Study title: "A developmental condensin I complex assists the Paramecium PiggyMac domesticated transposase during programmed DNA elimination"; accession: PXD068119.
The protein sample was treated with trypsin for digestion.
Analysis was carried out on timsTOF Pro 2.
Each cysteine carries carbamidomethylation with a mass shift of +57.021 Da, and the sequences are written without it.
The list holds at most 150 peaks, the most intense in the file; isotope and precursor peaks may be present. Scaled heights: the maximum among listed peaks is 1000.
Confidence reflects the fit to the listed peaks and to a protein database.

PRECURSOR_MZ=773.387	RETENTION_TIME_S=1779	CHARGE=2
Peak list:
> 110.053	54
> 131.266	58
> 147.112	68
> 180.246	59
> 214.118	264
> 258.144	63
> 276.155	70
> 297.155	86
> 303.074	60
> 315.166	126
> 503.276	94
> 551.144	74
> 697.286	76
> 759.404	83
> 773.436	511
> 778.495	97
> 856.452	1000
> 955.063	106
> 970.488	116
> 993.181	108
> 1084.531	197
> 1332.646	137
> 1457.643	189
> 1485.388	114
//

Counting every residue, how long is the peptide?
Length: 13 residues.

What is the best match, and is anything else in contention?
VNTFNNPQQNIEK (very strong)

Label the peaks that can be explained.
y1 (147.112), b2 (214.118), y2-H2O (258.144), y2 (276.155), b3-H2O (297.155), b3 (315.166), y4 (503.276), y6 (759.404), y7 (856.452), y8 (970.488), y9 (1084.531), y11 (1332.646)